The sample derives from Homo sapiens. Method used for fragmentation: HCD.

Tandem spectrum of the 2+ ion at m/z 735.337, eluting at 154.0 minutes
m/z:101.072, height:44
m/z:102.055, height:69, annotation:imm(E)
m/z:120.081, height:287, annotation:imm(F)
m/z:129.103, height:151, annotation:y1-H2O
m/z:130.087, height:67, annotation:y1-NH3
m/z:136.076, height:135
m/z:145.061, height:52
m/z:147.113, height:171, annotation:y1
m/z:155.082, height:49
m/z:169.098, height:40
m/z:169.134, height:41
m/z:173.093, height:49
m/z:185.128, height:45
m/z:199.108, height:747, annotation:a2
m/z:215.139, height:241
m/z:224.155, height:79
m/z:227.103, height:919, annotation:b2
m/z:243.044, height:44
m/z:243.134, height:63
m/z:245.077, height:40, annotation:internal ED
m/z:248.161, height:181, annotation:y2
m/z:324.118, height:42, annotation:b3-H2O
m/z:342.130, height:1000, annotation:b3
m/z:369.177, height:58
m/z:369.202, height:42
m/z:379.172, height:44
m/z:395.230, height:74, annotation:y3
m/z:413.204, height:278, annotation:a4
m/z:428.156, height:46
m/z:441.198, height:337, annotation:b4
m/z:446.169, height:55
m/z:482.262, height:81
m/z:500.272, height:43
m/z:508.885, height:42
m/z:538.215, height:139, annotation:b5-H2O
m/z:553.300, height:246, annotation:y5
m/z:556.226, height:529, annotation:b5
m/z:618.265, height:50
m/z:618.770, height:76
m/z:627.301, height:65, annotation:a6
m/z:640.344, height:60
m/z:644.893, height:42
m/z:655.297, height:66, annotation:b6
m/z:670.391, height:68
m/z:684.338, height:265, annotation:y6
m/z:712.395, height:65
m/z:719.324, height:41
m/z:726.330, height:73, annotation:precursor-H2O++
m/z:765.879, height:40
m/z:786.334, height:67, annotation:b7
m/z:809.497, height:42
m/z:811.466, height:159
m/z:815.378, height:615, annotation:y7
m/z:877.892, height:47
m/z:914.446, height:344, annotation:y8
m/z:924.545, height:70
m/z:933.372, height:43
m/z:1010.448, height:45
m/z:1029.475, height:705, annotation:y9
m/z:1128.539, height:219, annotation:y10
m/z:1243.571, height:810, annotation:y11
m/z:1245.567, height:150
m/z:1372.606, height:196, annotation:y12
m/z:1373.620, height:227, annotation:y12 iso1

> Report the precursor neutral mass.
With 1.00728 as the proton mass, (m/z − 1.00728) × 2 = 1468.659 Da.

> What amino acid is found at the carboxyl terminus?
K, that is, lysine.

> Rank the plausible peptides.
PEDVDVMMGTFTK
Confidence: secure